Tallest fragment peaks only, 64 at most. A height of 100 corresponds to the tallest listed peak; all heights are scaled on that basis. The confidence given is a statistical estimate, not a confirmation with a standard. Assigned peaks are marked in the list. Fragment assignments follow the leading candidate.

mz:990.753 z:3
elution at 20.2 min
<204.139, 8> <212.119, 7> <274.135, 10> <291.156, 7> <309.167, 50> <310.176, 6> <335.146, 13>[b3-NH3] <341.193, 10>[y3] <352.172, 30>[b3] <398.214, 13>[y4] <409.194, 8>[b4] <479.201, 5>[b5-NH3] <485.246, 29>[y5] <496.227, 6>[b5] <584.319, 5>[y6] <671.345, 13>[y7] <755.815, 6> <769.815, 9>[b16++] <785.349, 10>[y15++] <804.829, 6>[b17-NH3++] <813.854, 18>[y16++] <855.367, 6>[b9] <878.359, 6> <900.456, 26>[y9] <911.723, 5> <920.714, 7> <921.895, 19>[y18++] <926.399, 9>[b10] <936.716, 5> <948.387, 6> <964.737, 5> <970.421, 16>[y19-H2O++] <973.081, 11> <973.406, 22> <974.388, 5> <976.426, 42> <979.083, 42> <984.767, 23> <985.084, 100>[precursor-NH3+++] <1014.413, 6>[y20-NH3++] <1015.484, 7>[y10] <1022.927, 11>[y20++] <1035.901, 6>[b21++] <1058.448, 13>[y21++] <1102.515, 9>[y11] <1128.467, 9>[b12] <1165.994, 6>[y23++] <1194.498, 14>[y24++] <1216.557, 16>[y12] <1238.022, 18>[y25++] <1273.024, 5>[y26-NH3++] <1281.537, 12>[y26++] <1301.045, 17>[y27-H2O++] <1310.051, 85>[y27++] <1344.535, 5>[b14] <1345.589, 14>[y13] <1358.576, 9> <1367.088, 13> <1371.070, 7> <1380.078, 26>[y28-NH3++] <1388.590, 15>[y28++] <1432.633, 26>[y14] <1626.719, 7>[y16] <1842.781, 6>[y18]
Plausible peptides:
#1 GHR(cit)GSSGSQASDSEGHSENSDTQSVSGHGK | strong
Calculated mass: 2969.2368 Da; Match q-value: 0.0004; Protein's organism: Homo sapiens; Precursor neutral mass: 2969.237 Da; Residues the ladder does not order: G1-H2, S8-Q9, S11-D12, S13-E14, T22-Q23, H28-K30

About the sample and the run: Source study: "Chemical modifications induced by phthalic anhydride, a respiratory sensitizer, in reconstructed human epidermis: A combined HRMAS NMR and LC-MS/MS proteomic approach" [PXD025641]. The sample was taken from Homo sapiens. Experimental condition: material: reconstructed human epidermis. Digestion protease: trypsin. Acquired on Q Exactive HF.